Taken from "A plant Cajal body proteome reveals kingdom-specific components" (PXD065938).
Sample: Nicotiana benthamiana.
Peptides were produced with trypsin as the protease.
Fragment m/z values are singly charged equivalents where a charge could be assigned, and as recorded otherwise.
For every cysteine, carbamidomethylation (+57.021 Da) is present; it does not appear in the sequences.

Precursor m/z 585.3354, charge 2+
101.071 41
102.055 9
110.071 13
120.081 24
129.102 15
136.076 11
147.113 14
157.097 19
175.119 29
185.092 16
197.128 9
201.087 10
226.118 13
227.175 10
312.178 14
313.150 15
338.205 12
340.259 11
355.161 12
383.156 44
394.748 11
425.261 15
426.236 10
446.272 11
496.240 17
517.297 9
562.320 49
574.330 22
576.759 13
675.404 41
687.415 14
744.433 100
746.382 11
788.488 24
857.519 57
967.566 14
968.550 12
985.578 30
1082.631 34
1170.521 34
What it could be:
1. SPQLGLQALSR [almost certain, 99%]
Mods: none | Mass error: -0.1 ppm | Backbone bonds with an ion: 8 of 10 | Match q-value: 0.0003
Ion assignments:
101.071 Imm-Q
157.097 a2
175.119 y1
185.092 b2
226.118 internal PQ
313.150 b3
426.236 b4
446.272 y4
574.330 y5
687.415 y6
744.433 y7
857.519 y8
967.566 y9-H2O
968.550 y9-NH3
985.578 y9
1082.631 y10